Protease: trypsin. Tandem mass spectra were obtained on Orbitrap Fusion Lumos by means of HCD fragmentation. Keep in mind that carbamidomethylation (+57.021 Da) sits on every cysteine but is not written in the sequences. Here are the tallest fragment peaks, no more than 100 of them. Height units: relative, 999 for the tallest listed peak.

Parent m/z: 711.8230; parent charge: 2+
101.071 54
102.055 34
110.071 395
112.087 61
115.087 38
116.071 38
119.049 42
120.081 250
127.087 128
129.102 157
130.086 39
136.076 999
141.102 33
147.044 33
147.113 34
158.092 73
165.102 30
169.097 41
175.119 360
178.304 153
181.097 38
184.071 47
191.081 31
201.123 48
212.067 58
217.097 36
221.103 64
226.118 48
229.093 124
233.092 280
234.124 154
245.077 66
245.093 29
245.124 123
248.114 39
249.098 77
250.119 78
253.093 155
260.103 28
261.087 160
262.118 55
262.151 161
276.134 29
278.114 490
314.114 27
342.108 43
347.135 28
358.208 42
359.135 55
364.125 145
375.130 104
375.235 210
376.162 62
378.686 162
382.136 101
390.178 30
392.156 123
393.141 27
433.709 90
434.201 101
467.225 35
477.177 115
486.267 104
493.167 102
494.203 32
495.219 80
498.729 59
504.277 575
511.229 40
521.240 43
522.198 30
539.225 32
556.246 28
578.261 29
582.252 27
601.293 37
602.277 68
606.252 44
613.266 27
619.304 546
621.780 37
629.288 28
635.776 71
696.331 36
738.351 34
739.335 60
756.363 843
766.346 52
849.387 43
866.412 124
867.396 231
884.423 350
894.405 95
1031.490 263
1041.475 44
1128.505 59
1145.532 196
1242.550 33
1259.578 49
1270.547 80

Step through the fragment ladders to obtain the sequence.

From precursor m/z 711.8230 and charge 2+, the neutral mass comes to 1421.631 Da.

y-ion series, C-terminus onward, starting at 19.018 (water plus a proton):
y1 175.119: +156.101 = R
y2 262.151: +87.032 = S
y3 375.235: +113.084 = L/I
y4 504.277: +129.042 = E
y5 619.304: +115.027 = D
y6 756.363: +137.059 = H
y7 884.423: +128.060 = Q
y8 1031.490: +147.067 = F
y9 1145.532: +114.042 = N
y10 1259.578: +114.046 = N
Interval from the last y ion to the full peptide (MH+): 163.06 = Y

b ions: N-terminus first, starting mass one proton (1.007):
b2 278.114: +277.107 = a mass that would fit N + Y
b3 392.156: +114.042 = N
b4 539.225: +147.069 = F

Assigned peptide YNNFQHDELSR, theoretical mass 1421.632 Da. Note that the steps do not separate L from I.

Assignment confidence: 99%
Peak assignments: imm(Q) = 101.071, imm(E) = 102.055, imm(H) = 110.071, imm(R-NH3) = 112.087, imm(F) = 120.081, imm(Y) = 136.076, y1-NH3 = 158.092, y1 = 175.119, int LS = 201.123, int NN = 229.093, int NF-CO = 234.124, int DE = 245.077, y2-NH3 = 245.124, a2 = 250.119, int HD = 253.093, b2-H2O = 260.103, b2-NH3 = 261.087, int NF = 262.118, y2 = 262.151, int FQ = 276.134, b2 = 278.114, y3-NH3 = 358.208, int HDE-H2O = 364.125, b3-NH3 = 375.130, y3 = 375.235, int NNF = 376.162, y6^2 = 378.686, int HDE = 382.136, int NFQ = 390.178, b3 = 392.156, y7-H2O^2 = 433.709, y7-NH3^2 = 434.201, y4-H2O = 486.267, int HDEL = 495.219, y4 = 504.277, a4 = 511.229, b4-NH3 = 522.198, b4 = 539.225, y5-H2O = 601.293, y5-NH3 = 602.277, y5 = 619.304, y10-NH3^2 = 621.780, y6-H2O = 738.351, y6-NH3 = 739.335, y6 = 756.363, y7-H2O = 866.412, y7-NH3 = 867.396, y7 = 884.423, y8 = 1031.490, y9-NH3 = 1128.505, y9 = 1145.532, y10-NH3 = 1242.550, y10 = 1259.578